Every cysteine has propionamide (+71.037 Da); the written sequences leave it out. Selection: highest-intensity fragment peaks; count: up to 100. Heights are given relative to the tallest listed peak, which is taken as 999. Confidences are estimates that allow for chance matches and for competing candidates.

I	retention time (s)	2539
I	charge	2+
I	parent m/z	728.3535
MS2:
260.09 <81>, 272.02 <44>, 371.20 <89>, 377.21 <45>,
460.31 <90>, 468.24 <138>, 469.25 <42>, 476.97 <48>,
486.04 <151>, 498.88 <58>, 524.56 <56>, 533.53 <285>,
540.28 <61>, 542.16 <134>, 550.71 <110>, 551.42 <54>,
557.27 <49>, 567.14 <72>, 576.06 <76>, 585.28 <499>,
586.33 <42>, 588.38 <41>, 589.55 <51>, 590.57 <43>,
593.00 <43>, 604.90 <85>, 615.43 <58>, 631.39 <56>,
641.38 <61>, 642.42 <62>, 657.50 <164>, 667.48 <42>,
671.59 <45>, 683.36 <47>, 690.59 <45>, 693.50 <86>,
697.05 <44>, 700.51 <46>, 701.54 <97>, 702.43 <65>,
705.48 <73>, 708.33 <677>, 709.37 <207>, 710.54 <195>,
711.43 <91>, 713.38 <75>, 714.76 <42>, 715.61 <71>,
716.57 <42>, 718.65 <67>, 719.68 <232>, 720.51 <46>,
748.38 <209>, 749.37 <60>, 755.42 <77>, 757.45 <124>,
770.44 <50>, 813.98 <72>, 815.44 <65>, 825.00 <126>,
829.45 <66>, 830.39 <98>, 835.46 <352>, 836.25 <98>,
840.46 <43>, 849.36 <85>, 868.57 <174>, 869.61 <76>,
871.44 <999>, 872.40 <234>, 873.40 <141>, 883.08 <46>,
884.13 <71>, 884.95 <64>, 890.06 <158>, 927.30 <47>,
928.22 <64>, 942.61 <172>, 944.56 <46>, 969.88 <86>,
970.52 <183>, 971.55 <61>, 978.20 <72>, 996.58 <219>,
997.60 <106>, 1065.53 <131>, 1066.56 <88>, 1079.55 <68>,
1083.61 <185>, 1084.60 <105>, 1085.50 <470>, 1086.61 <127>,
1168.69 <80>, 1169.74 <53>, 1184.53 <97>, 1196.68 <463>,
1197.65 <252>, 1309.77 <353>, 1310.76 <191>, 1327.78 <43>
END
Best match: GDVVDVYPAYTEK (high, 99%)
Cleavages seen: 9 of 12
Order not fixed by the main ion series: G1-D2, P8-A9, T11-E12
Identified fragments:
371.20: b4
377.21: y3
468.24: b5-H2O
469.25: b5-H2O M+1
486.04: y8++ or b5
540.28: y4
557.27: a6
585.28: b6
586.33: b6 M+1
642.42: y11++
708.33: y6
709.37: y6 M+1
719.68: precursor-H2O++
748.38: b7
749.37: b7 M+1
871.44: y7
872.40: y7 M+1
970.52: y8
971.55: y8 M+1
1079.55: b10
1085.50: y9
1086.61: y9 M+1
1184.53: y10
1309.77: b12
1310.76: b12 M+1

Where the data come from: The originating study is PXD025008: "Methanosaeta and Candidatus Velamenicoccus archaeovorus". Differential ultracentrifugation (10 000 S and 100 S), protein extraction, SDS-PAGE with 10 slices per lane, in-gel trypsin digestion, C18 ZipTip cleanup, Easy-nLC II nano-HPLC with LTQ Orbitrap Velos MS/MS. Proteins were subjected to digestion with trypsin. The instrument was LTQ Orbitrap Velos, and the fragmentation method was CID. Low-resolution MS/MS; allow 0.5 m/z on fragment masses.